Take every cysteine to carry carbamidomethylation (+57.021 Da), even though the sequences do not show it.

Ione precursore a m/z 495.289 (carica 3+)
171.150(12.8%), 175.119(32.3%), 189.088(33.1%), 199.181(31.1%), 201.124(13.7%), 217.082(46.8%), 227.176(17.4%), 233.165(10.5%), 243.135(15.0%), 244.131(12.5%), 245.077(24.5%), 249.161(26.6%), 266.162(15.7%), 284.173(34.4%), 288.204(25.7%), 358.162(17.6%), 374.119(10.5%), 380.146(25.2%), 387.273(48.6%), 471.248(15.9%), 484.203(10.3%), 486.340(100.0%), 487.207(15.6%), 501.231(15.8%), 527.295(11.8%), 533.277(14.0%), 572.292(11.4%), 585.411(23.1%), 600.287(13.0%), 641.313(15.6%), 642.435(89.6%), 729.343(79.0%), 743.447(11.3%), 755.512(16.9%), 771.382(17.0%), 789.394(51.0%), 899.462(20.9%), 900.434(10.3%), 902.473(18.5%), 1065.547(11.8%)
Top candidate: KDEQIDIGVVVIR (confidence 0.99)
Modifications: none; Backbone bonds with an ion: 9 of 12; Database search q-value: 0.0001
Peak assignments:
171.150(12.8%) (none), 175.119(32.3%) (y_1), 189.088(33.1%) (none), 199.181(31.1%) (none), 201.124(13.7%) (none), 217.082(46.8%) (DE-CO internal), 227.176(17.4%) (none), 233.165(10.5%) (none), 243.135(15.0%) (none), 244.131(12.5%) (b_2), 245.077(24.5%) (DE internal), 249.161(26.6%) (none), 266.162(15.7%) (none), 284.173(34.4%) (none), 288.204(25.7%) (y_2), 358.162(17.6%) (none), 374.119(10.5%) (none), 380.146(25.2%) (none), 387.273(48.6%) (y_3), 471.248(15.9%) (none), 484.203(10.3%) (b_4-NH3), 486.340(100.0%) (y_4), 487.207(15.6%) (none), 501.231(15.8%) (b_4), 527.295(11.8%) (none), 533.277(14.0%) (none), 572.292(11.4%) (none), 585.411(23.1%) (y_5), 600.287(13.0%) (none), 641.313(15.6%) (none), 642.435(89.6%) (y_6), 729.343(79.0%) (b_6), 743.447(11.3%) (none), 755.512(16.9%) (y_7), 771.382(17.0%) (none), 789.394(51.0%) (none), 899.462(20.9%) (b_8), 900.434(10.3%) (none), 902.473(18.5%) (none), 1065.547(11.8%) (none)
Likely interfering peptide: LLEDEVSEYIFDKDHK, 4+, precursor 495.75. Ions: b_2 227.18, y_2 284.17, b_4 471.25, y_4 527.30, b_5 600.29, y_6 789.39, y_7 902.47

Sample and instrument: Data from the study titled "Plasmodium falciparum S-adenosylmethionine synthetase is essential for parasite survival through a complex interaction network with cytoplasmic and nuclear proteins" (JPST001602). Experimental condition: organism: Plasmodium falciparum; strain: NF54; extract: streptavidin pull-down of biotinylated proteins; method: nanoLC-MS/MS Orbitrap Exploris 480 DDA positive mode. The sample was digested using trypsin. Frag. method: HCD.